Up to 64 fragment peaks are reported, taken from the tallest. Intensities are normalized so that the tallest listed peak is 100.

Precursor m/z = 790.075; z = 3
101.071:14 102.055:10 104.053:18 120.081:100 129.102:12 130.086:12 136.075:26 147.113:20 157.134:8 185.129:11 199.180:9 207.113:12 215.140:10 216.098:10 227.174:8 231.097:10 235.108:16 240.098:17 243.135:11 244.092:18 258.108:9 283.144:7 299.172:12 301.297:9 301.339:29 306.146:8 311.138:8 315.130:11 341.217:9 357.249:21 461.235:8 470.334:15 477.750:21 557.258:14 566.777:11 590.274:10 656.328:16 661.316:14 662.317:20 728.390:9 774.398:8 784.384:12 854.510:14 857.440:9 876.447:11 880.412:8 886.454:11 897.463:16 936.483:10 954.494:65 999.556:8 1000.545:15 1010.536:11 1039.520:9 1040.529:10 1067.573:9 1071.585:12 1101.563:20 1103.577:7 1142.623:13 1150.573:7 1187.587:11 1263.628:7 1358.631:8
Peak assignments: 147.113 y1, 728.390 y6, 857.440 y7, 954.494 y8, 477.750 y8^2, 1101.563 y9, 244.092 b2, 315.130 b3, 557.258 b5, 656.328 b6, 784.384 b7, 897.463 b8, 129.102 y1-H2O, 130.086 y1-NH3, 936.483 y8-H2O, 216.098 a2, 199.180 internal LI-CO, 207.113 internal SF-CO, 215.140 internal EL-CO, 227.174 internal LI, 235.108 internal SF, 240.098 internal EQ-H2O, 243.135 internal EL, 258.108 internal EQ, 341.217 internal LVQ, 101.071 Imm-Q, 102.055 Imm-E, 120.081 Imm-F
Top candidate: NEAELVQLIEQFPESFFTVK
Probability: 0.99
Molecular formula: C110H166N24O34; Calculated mass: 2367.1998 Da; Explained intensity: 54%; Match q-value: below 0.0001; From protein: Transcription termination factor 2, mitochondrial (Mterf2, Q8BKY8); Measured neutral mass: 2367.203 Da; Order taken from the database: N1-E2, E4-L5, I9-Q11, S15-V19
Likely co-fragmented peptide: QGLLPSLEDLLFYTIAEGQEK [z=3] - 299.172 b3, 461.235 y4, 590.274 y5, 661.316 y6, 774.398 y7

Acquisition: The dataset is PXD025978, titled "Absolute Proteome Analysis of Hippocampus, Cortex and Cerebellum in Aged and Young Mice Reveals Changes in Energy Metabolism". Sample organism: Mus musculus. Sample details: strain: C57BL/10J; extract: SDS lysate, MED FASP LysC and trypsin digest. The digesting enzyme was trypsin. How were the spectra acquired? On Q Exactive HF, using HCD.